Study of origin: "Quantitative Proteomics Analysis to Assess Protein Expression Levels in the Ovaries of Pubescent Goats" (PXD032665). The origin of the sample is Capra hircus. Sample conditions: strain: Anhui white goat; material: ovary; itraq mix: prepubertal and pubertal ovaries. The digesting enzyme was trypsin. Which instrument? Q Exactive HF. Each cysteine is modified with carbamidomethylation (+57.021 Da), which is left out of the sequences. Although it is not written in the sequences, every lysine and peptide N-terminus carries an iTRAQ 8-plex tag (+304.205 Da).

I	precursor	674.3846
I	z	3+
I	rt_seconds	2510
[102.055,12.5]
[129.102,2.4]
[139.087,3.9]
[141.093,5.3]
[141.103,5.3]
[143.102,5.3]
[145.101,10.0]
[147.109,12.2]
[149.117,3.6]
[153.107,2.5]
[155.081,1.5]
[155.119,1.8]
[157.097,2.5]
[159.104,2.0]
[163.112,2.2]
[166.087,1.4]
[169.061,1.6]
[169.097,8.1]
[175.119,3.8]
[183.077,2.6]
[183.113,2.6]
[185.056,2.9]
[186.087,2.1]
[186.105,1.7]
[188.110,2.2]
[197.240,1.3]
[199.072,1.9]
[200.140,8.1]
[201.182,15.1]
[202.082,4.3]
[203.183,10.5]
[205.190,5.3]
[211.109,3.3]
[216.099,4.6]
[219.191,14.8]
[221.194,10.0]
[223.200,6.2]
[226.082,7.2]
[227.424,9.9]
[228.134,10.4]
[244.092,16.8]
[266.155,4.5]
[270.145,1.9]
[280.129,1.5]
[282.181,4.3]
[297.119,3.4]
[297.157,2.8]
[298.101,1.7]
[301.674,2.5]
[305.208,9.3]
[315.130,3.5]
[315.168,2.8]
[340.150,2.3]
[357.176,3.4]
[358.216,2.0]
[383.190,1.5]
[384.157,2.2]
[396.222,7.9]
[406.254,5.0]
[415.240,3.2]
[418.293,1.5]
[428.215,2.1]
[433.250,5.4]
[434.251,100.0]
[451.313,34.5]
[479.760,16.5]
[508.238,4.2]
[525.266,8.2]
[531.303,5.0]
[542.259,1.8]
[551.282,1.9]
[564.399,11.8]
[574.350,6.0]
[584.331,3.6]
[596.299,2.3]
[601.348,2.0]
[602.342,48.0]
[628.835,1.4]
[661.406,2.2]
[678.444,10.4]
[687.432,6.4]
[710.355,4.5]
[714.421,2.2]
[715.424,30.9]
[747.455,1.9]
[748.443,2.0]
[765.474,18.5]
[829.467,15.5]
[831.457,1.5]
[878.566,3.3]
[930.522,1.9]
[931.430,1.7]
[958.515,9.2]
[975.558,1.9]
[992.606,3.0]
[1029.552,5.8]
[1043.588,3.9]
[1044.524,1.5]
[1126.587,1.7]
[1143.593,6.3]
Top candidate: EPALNEANLSNLK
Certainty: very high
Mods: only the fixed ones; Theoretical neutral mass: 2020.1414 Da; Matched intensity: 65%; Backbone bonds with an ion: 12 of 12; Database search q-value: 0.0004; Protein match: Proteasome activator complex subunit 1 (PSME1, A0A8C2NZC2)
Marked peaks: 451.313: y1, 564.399: y2, 678.444: y3, 765.474: y4, 878.566: y5, 992.606: y6, 434.251: b1, 531.303: b2, 602.342: b3, 715.424: b4, 829.467: b5, 958.515: b6, 1029.552: b7, 1143.593: b8, 661.406: y3-NH3, 747.455: y4-H2O, 748.443: y4-NH3, 584.331: b3-H2O, 1126.587: b8-NH3, 406.254: a1, 574.350: a3, 687.432: a4, 930.522: a6, 141.103: int. PA-CO, 169.097: int. PA, 186.087: int. AN, 200.140: int. LN-CO, 202.082: int. SN, 216.099: int. NE-CO, 226.082: int. NE-H2O, 228.134: int. LN, 244.092: int. NE, 282.181: int. PAL, 297.119: int. NEA-H2O, 315.130: int. NEA, 357.176: int. LNE, 396.222: int. PALN, 428.215: int. ALNE, 525.266: int. PALNE, 596.299: int. PALNEA, 102.055: immonium E